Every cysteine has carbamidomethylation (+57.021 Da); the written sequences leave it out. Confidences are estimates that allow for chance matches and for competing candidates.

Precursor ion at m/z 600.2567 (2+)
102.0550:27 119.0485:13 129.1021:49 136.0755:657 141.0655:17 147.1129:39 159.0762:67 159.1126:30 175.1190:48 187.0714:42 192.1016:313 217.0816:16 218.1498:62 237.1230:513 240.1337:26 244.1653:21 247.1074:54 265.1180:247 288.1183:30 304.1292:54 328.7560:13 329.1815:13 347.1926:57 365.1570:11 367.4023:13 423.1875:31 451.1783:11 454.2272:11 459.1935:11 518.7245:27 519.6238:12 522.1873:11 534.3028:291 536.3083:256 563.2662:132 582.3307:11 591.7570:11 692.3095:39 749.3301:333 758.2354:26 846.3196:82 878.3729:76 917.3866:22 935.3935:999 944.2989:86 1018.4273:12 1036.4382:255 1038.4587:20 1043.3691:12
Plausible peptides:
1) YTGEGESEEAK - high
PTMs: none
Formula: C49H74N12O23
Calculated mass: 1198.4990 Da
Precursor mass error: -0.1 ppm
Share of listed intensity explained: 75%
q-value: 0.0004
Residues the ladder does not order: S7-E8
Peaks accounted for:
- 102.06: imm E
- 129.10: y1-H2O
- 136.08: imm Y
- 141.07: internal-TG-H2O
- 147.11: y1
- 159.08: internal-TG
- 187.07: internal-GE
- 217.08: internal-ES
- 218.15: y2
- 237.12: a2
- 247.11: b2-H2O
- 265.12: b2
- 288.12: internal-TGE
- 304.13: b3-H2O
- 329.18: y3-H2O
- 347.19: y3
- 423.19: a4
- 451.18: b4
- 459.19: y9-H2O(2+)
- 518.72: y10(2+)
- 563.27: y5
- 692.31: y6
- 749.33: y7
- 878.37: y8
- 917.39: y9-H2O
- 935.39: y9
- 1018.43: y10-H2O
- 1036.44: y10

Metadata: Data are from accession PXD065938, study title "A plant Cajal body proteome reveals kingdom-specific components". This one is from Nicotiana benthamiana. Sample details: material: leaf nuclear fractions and isolated Cajal bodies; extract: fluorescence-activated sorted nuclei and particles, crosslink reversed; method: label-free, Orbitrap Exploris 480, top20 HCD; pooled peak list. The peptides result from digestion with trypsin. The software merged each recognised isotope cluster into one peak at charge 1.